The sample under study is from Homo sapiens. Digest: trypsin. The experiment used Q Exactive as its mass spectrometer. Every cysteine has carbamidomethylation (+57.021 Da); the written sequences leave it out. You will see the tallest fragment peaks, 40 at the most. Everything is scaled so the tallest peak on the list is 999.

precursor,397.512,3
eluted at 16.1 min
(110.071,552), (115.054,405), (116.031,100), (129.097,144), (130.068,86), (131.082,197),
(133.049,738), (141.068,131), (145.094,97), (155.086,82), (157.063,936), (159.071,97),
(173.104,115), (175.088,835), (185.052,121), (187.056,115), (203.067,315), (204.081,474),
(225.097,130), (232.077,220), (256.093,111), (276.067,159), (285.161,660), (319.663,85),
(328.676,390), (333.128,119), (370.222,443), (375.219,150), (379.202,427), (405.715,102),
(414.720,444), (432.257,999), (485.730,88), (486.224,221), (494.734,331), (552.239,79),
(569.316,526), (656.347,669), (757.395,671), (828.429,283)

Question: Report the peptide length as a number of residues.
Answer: Residue count: 11.

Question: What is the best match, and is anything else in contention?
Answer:
1. SDCATSHGSLR (0.99)

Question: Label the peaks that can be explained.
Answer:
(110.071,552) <immonium H>, (115.054,405) <n/a>, (116.031,100) <n/a>, (129.097,144) <n/a>, (130.068,86) <n/a>, (131.082,197) <n/a>,
(133.049,738) <n/a>, (141.068,131) <n/a>, (145.094,97) <n/a>, (155.086,82) <n/a>, (157.063,936) <n/a>, (159.071,97) <n/a>,
(173.104,115) <n/a>, (175.088,835) <n/a>, (185.052,121) <n/a>, (187.056,115) <n/a>, (203.067,315) <b(2)>, (204.081,474) <int(CA-CO)>,
(225.097,130) <int(SH)>, (232.077,220) <int(CA)>, (256.093,111) <n/a>, (276.067,159) <int(DC)>, (285.161,660) <y(5)++>, (319.663,85) <n/a>,
(328.676,390) <y(6)++>, (333.128,119) <n/a>, (370.222,443) <n/a>, (375.219,150) <n/a>, (379.202,427) <y(7)++>, (405.715,102) <y(8)-H2O++>,
(414.720,444) <y(8)++>, (432.257,999) <y(4)>, (485.730,88) <y(9)-H2O++>, (486.224,221) <y(9)-NH3++>, (494.734,331) <y(9)++>, (552.239,79) <n/a>,
(569.316,526) <y(5)>, (656.347,669) <y(6)>, (757.395,671) <y(7)>, (828.429,283) <y(8)>

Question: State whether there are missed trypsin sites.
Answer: None were missed.